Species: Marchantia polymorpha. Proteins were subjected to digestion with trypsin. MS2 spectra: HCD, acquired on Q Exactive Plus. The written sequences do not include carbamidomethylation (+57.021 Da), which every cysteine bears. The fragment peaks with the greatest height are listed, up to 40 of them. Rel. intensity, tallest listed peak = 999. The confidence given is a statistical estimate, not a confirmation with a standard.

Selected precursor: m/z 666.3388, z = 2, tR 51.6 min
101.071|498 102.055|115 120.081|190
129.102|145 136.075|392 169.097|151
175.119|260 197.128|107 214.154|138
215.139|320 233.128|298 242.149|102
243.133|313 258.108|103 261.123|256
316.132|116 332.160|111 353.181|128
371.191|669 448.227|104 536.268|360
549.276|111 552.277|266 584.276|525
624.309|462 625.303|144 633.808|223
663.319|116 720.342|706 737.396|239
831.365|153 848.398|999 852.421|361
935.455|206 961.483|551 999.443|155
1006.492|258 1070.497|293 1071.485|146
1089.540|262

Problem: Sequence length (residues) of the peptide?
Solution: 11 amino acid residues.

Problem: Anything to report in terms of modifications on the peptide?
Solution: No, none.

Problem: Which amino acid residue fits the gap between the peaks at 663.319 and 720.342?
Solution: That is a gap of 57.023, so it matches glycine (G) (residue mass 57.021).

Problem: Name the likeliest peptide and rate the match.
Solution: LEQIQGNTSWR
Match confidence: secure, 99%

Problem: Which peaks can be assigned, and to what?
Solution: 101.071 imm(Q), 102.055 imm(E), 175.119 y1, 214.154 internal QI-CO, 215.139 a2, 242.149 internal QI, 243.133 b2, 258.108 internal EQ, 332.160 y5++, 353.181 b3-H2O, 371.191 b3, 448.227 y3, 536.268 y9-H2O++, 549.276 y4, 663.319 y5, 720.342 y6, 831.365 y7-NH3, 848.398 y7, 961.483 y8, 1089.540 y9
Apparently also in the isolation window: YPAM[+15.9949]DISYAAGR, charge 2, m/z 665.81; its peaks: 261.123 b2, 624.309 y6, 737.396 y7, 852.421 y8, 1070.497 y10